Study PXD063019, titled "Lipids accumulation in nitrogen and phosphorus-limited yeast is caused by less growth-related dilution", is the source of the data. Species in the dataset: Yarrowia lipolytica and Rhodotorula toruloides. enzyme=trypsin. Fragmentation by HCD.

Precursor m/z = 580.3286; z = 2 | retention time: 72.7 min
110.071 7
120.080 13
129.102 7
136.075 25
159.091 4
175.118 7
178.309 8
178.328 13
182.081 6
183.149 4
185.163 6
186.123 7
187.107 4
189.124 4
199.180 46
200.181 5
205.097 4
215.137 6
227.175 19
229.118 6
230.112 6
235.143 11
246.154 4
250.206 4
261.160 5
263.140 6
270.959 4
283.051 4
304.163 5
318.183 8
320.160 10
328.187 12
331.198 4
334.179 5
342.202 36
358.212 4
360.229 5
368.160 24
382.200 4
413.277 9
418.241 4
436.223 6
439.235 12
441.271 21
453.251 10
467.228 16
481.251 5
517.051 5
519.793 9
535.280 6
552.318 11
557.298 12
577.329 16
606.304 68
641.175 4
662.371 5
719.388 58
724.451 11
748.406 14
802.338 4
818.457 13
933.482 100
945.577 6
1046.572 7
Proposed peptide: IIDVLGMATAR [confident]
Molecular formula: C50H90N14O15S | Precursor mass error: -0.4 ppm | Bonds covered: 8 of 10 | Neutral mass: 1158.643 Da | Order not fixed by the main ion series: G6-M7, A8-T9
Marked peaks: y1 = 175.118, a2 = 199.180, b2 = 227.175, internal ID = 229.118, y2 = 246.154, internal IDV = 328.187, b3 = 342.202, a4 = 413.277, y4 = 418.241, b4 = 441.271, y6 = 606.304, y7 = 719.388, y8 = 818.457, y9 = 933.482, y10 = 1046.572